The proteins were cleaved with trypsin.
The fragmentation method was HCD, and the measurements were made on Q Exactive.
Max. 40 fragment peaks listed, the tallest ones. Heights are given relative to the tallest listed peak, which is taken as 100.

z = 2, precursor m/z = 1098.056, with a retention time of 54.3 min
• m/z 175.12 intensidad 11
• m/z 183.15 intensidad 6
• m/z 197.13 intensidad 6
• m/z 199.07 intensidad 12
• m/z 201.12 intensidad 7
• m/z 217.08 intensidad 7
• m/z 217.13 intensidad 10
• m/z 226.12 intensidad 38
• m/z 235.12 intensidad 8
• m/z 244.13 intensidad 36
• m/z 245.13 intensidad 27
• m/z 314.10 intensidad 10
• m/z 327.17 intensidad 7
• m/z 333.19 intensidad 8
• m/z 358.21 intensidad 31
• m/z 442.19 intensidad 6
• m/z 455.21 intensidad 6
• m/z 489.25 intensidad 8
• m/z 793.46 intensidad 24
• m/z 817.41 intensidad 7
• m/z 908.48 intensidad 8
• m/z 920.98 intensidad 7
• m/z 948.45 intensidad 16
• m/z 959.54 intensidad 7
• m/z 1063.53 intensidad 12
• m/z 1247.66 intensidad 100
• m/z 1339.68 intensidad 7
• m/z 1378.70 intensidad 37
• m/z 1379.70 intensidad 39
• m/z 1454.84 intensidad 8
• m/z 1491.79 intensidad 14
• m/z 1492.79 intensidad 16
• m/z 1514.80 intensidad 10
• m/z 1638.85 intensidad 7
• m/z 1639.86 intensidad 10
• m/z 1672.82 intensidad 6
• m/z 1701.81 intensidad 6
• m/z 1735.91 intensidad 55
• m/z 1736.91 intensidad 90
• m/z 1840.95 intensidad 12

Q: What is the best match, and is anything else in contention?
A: DTDKPFLMPIEDVFTITGR, 99%

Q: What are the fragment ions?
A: 175.12 y1; 199.07 b2-H2O; 217.08 b2; 217.13 PF-CO internal; 244.13 DK internal; 245.13 PF internal; 314.10 b3-H2O; 333.19 y3; 358.21 PFL internal; 442.19 b4-H2O; 455.21 PIED internal; 489.25 PFLM internal; 793.46 y7; 817.41 b7; 908.48 y8; 948.45 b8; 1247.66 y11; 1378.70 y12; 1379.70 y12 13C; 1491.79 y13; 1492.79 y13 13C; 1638.85 y14; 1639.86 y14 13C; 1735.91 y15; 1736.91 y15 13C